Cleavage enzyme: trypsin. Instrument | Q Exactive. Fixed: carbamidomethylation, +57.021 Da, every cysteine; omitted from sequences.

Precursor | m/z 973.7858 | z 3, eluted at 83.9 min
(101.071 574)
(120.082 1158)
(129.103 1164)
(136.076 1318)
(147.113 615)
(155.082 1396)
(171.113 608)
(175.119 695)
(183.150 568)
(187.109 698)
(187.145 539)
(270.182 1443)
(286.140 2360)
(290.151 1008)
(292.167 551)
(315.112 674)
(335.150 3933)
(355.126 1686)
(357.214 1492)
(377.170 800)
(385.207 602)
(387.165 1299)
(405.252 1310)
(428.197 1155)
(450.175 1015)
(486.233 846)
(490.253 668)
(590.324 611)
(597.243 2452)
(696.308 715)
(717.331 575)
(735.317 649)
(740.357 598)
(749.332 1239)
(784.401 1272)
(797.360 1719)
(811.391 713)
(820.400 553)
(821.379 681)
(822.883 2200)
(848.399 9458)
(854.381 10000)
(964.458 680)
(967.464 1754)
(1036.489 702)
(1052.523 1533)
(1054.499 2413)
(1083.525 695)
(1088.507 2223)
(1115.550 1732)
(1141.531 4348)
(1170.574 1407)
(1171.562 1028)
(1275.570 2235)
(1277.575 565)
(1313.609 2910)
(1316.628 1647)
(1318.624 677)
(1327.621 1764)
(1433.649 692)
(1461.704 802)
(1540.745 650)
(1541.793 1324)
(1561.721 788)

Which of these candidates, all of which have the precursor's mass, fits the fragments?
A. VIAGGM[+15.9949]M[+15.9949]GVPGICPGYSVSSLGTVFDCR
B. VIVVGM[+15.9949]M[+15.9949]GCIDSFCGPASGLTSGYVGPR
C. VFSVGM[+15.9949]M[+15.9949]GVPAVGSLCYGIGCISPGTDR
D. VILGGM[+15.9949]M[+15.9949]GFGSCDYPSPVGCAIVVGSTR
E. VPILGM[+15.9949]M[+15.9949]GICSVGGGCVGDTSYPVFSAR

A
Matched b and y ions: 17 for A, 1 for B, 2 for C, 1 for D and 2 for E.

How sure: 0.99
Annotation: imm(F) = 120.08, imm(Y) = 136.08, internal PG = 155.08, y1 = 175.12, internal SV = 187.11, internal CPG = 315.11, y2 = 335.15, internal PGIC = 428.20, y3 = 450.18, y4 = 597.24, y5 = 696.31, b8 = 749.33, b9-CH4SO = 784.40, y6 = 797.36, a9 = 820.40, y15++ = 822.88, b9 = 848.40, y7 = 854.38, y8 = 967.46, y19++ = 1036.49, y9 = 1054.50, b12 = 1115.55, y10 = 1141.53, b13 = 1275.57, y12 = 1327.62
Looks chimeric with: IGDVQDFSSFTSAVIDDK/2 at m/z 972.47, with y1 = 147.11, b2 = 171.11, b3 = 286.14, b4 = 385.21, y4 = 490.25, y12 = 1316.63